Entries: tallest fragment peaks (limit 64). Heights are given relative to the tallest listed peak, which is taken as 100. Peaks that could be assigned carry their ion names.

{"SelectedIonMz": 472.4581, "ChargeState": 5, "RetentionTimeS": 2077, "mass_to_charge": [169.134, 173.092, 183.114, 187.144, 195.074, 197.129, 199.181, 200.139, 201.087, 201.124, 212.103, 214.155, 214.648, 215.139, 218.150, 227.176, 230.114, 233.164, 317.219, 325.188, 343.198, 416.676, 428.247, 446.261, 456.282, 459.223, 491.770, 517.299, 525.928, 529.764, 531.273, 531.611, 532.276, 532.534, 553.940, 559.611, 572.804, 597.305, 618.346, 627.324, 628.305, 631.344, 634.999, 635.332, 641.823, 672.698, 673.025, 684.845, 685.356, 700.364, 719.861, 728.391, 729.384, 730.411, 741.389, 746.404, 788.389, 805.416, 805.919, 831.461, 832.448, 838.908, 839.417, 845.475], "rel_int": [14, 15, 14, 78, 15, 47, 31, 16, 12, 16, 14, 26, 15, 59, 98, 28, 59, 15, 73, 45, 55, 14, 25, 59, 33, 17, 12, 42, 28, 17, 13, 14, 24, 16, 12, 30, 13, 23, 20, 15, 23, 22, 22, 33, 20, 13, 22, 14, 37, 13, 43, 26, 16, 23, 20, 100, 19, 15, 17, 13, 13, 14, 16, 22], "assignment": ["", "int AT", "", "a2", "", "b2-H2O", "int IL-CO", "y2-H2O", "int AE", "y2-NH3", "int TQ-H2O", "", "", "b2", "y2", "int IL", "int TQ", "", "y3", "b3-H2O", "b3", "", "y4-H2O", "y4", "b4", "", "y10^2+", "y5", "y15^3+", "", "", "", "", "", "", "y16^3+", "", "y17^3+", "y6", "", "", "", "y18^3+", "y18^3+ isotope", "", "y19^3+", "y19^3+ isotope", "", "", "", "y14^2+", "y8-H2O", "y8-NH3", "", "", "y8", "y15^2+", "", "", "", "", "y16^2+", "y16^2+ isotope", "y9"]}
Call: LTQILLTHGHFDHVGATAEVAK
ID confidence: almost certain, 99%
Elemental formula: C106H168N30O31 | Error: +2.1 ppm | Share of listed intensity explained: 72% | Backbone bonds with an ion: 15 of 21 | Protein: MBL fold metallo-hydrolase (GPY51_00355, A0A6L9JKT5) | Location: 49-70 | Organism: Photorhabdus laumondii | Residues whose order the peaks leave open: L1-T2, G9-D12, G15-A16, A21-K22

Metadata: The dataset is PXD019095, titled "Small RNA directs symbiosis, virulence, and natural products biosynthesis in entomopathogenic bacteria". Sample from Photorhabdus laumondii. Peptides were produced with trypsin as the protease. Run on Q Exactive.